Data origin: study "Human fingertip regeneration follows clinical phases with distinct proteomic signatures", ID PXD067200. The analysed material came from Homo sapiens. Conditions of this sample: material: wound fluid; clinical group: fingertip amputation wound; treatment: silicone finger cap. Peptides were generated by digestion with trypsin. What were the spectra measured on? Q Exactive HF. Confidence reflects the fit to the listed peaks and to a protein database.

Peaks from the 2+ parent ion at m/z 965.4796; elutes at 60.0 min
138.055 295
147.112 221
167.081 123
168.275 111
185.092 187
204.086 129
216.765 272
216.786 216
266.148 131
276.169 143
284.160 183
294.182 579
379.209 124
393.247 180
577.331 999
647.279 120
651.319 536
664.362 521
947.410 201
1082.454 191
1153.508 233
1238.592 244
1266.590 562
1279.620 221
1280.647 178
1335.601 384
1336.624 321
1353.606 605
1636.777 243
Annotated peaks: none
Matches: no reliable match
Observed mass: 1928.945 Da